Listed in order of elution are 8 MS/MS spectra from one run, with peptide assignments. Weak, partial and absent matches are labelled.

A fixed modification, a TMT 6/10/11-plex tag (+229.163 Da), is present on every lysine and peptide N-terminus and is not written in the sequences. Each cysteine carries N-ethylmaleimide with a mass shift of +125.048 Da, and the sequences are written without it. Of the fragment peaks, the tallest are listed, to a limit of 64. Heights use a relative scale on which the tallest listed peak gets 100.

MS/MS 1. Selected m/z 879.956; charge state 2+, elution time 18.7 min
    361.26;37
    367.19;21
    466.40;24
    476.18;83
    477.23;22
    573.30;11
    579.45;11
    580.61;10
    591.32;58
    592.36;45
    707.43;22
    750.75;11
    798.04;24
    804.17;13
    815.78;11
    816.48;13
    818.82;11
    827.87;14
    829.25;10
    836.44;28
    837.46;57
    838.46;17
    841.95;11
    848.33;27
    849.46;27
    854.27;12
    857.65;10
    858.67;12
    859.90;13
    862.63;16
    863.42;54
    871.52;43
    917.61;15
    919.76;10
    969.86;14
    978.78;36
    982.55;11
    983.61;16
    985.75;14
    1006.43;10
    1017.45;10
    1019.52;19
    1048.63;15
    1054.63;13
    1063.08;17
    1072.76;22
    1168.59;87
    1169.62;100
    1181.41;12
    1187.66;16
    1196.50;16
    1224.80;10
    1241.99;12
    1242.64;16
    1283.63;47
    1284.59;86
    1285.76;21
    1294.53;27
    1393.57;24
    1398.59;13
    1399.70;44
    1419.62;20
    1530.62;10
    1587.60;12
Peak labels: y(3) (361.26), b(1) (367.19), b(2) (466.40), y(4) (476.18), y(4) M+1 (477.23), y(5)-H2O (573.30), b(3) (579.45), y(5) (591.32), b(4) (707.43), b(6) (982.55), b(8) (1168.59), b(9) (1283.63), b(10) (1398.59)
Proposed sequence: HVLQQFADN(+0.98)DVSR, strong, 95%
Formula: C73[13C]4H120N21[15N]O25 | Species: Mus musculus

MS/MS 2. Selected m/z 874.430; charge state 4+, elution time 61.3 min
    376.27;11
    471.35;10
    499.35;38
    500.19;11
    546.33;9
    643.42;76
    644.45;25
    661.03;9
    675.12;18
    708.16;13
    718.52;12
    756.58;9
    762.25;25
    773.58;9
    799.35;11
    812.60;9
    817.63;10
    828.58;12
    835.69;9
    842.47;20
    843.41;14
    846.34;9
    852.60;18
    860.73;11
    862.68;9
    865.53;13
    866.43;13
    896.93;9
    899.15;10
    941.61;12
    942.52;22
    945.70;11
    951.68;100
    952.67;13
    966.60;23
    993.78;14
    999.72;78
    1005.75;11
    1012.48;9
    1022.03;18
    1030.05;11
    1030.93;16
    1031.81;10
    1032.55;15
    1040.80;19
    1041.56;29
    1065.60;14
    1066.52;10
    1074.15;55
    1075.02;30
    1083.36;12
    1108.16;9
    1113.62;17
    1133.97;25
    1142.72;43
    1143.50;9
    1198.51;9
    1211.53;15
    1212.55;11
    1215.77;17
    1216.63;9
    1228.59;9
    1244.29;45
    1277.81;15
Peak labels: y(1) (376.27), b(3) (499.35), b(3) M+1 (500.19), y(3) (546.33), y(4) (643.42), y(4) M+1 (644.45), b(13)++ (675.12), b(14)++ (718.52), y(16)+++ (762.25), b(15)-H2O++ (773.58), b(8) (842.47), b(8) M+1 (843.41), b(9) (941.61), b(24)+++ (951.68), y(13)++ (966.60), y(25)+++ (999.72), b(18)++ (1005.75), b(10) (1012.48), b(27)+++ or b(19)++ (1040.80), y(7) (1065.60), y(7) M+1 (1066.52), y(15)++ (1074.15), y(16)++ (1142.72), b(12) or y(8)-NH3 (1211.53), b(21)++ (1215.77), y(8) (1228.59), b(22)++ (1244.29), y(19)++ (1277.81)
Proposed sequence: GPN(+0.98)GASAGVAAQHSQCFAAWYGHCPGLK, strong, 90%
Formula: C150[13C]8H230N40[15N]2O44S2 | Species: Mus musculus

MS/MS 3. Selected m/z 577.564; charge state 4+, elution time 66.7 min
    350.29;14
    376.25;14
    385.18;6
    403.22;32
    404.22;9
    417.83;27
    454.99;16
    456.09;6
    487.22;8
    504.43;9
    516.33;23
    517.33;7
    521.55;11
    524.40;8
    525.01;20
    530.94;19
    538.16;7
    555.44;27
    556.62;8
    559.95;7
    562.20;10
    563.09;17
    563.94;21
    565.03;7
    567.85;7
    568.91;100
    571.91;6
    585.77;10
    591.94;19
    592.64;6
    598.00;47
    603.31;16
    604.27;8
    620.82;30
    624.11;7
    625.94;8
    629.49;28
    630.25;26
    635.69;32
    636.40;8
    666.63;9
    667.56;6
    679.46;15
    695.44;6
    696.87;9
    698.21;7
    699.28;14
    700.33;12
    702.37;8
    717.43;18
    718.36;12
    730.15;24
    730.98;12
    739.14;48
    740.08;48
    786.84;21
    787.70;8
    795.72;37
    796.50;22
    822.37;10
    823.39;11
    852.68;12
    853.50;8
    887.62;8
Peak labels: y(3)-H2O (385.18), y(3) (403.22), y(4) (516.33), y(4) M+1 (517.33), y(5) (603.31), y(5) M+1 (604.27), b(11)++ (695.44), y(6) (717.43), b(12)++ (739.14), b(13)++ (795.72), b(14)++ (852.68)
Proposed sequence: TTGYVIHSLMGSINSIMPR as its M+1 isotope, moderate, 75%

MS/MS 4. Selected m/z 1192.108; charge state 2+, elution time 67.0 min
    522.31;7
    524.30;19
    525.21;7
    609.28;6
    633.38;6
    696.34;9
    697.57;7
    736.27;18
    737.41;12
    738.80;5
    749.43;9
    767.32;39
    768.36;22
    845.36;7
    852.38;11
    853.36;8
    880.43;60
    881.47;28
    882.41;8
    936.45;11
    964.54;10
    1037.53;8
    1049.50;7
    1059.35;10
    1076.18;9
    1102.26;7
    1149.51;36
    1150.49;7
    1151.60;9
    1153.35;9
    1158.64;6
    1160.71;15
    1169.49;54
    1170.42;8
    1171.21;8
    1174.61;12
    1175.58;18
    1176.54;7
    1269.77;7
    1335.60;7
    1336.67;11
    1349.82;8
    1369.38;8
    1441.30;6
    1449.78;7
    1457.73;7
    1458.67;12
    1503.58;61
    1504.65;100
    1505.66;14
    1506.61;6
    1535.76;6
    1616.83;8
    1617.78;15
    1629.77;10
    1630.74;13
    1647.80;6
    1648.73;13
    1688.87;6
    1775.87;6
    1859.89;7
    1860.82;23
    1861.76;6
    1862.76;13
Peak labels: b(2) (522.31), y(4) (524.30), y(4) M+1 (525.21), b(3) (609.28), b(4) (696.34), y(6) (736.27), b(5)-H2O (749.43), b(5) (767.32), b(5) M+1 (768.36), a(6) (852.38), b(6) (880.43), b(6) M+1 (881.47), y(8) (936.45), y(9) (1037.53), y(12) (1335.60), y(14) (1503.58), y(15) (1616.83), b(14)-H2O (1629.77), b(14)-NH3 (1630.74), b(14) (1647.80), b(16) (1859.89)
Proposed sequence: YESSALPAGQLTSLPDYAS(+27.99)R, strong, 85%
Formula: C102[13C]4H164N25[15N]O36 | Species: Mus musculus

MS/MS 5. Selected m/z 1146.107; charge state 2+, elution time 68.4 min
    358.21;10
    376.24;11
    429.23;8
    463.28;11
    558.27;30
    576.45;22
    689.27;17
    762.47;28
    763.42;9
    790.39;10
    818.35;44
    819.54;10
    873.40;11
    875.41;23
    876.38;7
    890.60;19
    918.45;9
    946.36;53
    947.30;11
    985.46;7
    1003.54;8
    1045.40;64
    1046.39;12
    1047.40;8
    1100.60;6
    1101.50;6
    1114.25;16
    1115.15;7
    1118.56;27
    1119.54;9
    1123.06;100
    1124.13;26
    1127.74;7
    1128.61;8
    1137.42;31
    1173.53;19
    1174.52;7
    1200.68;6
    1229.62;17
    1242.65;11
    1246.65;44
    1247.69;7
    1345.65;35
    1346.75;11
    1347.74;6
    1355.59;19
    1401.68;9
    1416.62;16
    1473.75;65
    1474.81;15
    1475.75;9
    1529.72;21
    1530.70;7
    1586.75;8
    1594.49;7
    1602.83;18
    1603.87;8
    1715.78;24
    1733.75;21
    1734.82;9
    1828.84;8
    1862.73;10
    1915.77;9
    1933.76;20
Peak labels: b(1) (358.21), y(1) (376.24), b(2) (429.23), y(2) (463.28), b(3) (558.27), y(3) (576.45), b(4) (689.27), y(5) (762.47), y(5) M+1 (763.42), a(5) (790.39), b(5) (818.35), b(5) M+1 (819.54), y(6)-NH3 (873.40), b(6) (875.41), b(6) M+1 (876.38), y(6) (890.60), a(7) (918.45), b(7) (946.36), b(7) M+1 (947.30), y(7)-H2O (985.46), y(7) (1003.54), b(8) (1045.40), b(8) M+1 (1046.39), y(8)-H2O (1100.60), y(8)-NH3 (1101.50), y(8) (1118.56), y(8) M+1 (1119.54), parent-H2O++ (1137.42), b(9) (1173.53), b(9) M+1 (1174.52), y(9)-NH3 (1229.62), y(9) (1246.65), y(9) M+1 (1247.69), y(10) (1345.65), y(10) M+1 (1346.75), b(11) (1401.68), y(11) (1416.62), y(12) (1473.75), y(12) M+1 (1474.81), b(12) (1529.72), b(12) M+1 (1530.70), b(13) (1586.75), y(13) (1602.83), y(13) M+1 (1603.87), b(14) (1715.78), y(14) (1733.75), y(14) M+1 (1734.82), b(15) (1828.84)
Proposed sequence: QAEMEGAVQS(+27.99)IQGELSK, strong, 90%
Formula: C91[13C]8H165N23[15N]2O34S | Species: Mus musculus

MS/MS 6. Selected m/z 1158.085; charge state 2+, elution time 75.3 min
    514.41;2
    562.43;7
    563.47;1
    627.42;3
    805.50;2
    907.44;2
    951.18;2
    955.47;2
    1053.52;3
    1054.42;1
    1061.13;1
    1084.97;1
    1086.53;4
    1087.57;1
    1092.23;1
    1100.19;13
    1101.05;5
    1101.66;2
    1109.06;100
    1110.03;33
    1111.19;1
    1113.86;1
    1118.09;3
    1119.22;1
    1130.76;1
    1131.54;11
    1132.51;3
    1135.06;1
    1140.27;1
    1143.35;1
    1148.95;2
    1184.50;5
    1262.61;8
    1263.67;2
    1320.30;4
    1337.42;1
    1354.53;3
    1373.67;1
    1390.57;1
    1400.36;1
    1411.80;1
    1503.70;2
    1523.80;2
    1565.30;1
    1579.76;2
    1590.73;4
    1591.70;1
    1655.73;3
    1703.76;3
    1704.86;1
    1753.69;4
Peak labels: b(3)-H3PO4 (514.41), y(2) (562.43), y(2) M+1 (563.47), b(4)-H3PO4 (627.42), b(7)-H3PO4 (955.47), b(7) (1053.52), b(7) M+1 (1054.42), b(8)-H3PO4 (1086.53), b(8)-H3PO4 M+1 (1087.57), parent-H3PO4++ (1109.06), y(7) (1131.54), y(7) M+1 (1132.51), b(8) (1184.50), y(8) (1262.61), a(10) (1354.53), y(11) (1590.73), y(11) M+1 (1591.70), b(13)-H3PO4 (1655.73), y(12) (1703.76), y(12) M+1 (1704.86), b(13) (1753.69)
Proposed sequence: SQS(+79.97)LSLQMPTQQDWK, weak, 55%; alternatively S(+79.97)QSLSLQMPTQQDWK, weak, 40%
Species: Mus musculus

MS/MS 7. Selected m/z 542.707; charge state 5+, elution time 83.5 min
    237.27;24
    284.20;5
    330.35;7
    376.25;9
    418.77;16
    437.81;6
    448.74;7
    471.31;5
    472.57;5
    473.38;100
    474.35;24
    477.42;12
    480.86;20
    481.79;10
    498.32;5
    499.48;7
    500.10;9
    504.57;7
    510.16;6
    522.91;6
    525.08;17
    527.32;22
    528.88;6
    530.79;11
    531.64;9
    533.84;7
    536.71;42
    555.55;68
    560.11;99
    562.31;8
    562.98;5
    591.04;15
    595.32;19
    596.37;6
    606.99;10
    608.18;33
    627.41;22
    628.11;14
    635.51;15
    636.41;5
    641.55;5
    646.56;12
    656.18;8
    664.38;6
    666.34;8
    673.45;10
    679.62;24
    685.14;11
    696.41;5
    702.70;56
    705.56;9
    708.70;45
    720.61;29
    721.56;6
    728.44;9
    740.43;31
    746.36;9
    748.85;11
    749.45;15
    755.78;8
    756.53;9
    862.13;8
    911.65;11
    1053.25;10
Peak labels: y(2)++ (237.27), y(1) (376.25), y(2) (473.38), y(2) M+1 (474.35), b(3) (595.32), b(3) M+1 (596.37), y(9)++ (606.99), b(7)++ (627.41), y(10)++ (635.51), a(4) (664.38), y(4) (673.45), y(16)+++ (705.56), b(9)++ (720.61), y(12)++ (728.44), b(10)++ (748.85), b(12)++ (862.13), b(13)++ (911.65), b(16)-H2O++ (1053.25)
Proposed sequence: FSMPGFKGEGPEVDVSLPK as its M+1 isotope, very strong, 99%
Formula: C116[13C]12H201N24[15N]3O34S | Species: Mus musculus

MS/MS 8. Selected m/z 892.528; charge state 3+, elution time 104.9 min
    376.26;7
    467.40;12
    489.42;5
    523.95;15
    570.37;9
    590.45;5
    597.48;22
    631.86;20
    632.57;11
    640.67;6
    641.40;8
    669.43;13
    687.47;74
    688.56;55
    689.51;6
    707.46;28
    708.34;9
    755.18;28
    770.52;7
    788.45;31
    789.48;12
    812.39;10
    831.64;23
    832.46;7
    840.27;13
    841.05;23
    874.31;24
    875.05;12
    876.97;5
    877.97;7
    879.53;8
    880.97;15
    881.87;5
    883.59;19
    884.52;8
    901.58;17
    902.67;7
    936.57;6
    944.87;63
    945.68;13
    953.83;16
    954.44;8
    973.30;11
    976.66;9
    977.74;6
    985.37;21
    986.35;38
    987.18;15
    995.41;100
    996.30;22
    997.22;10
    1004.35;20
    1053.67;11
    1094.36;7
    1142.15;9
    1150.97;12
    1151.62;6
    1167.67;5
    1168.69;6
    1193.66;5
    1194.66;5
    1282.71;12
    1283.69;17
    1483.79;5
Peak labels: y(1) (376.26), b(7)++ (467.40), y(2) (489.42), b(8)++ (523.95), b(4) (570.37), y(3) (590.45), b(9)++ (597.48), b(10)++ (631.86), y(4)-H2O (669.43), y(4) (687.47), b(5) or y(11)++ (707.46), y(5)-H2O (770.52), y(5) (788.45), y(5) M+1 (789.48), b(14)++ (831.64), y(6)-H2O (883.59), y(6) (901.58), y(6) M+1 (902.67), y(15)++ (936.57), b(16)++ (944.87), y(16)++ (985.37), b(17)-H2O++ (986.35), b(17)++ (995.41), y(17)++ or y(8)-H2O (1053.67), b(20)++ (1150.97), y(9)-H2O (1167.67), y(9)-NH3 (1168.69), b(9) (1193.66), y(10)-NH3 (1283.69)
Proposed sequence: GIAVHPELFS(-18.01)IDNGLLTPTLK, weak, 50%; alternatively GIAVHPELFSID(-18.01)NGLLTPTLK, very weak, 20%

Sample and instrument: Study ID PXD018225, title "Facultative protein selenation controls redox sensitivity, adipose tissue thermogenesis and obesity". The sample derives from Mus musculus. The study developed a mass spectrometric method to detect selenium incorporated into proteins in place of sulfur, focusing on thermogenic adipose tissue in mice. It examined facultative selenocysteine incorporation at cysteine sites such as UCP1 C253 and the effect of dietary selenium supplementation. Enzyme used for proteolysis: trypsin. The measurements used LTQ Orbitrap Velos as the mass spectrometer and CID for fragmentation. The fragment scans are low resolution (about ±0.5 m/z).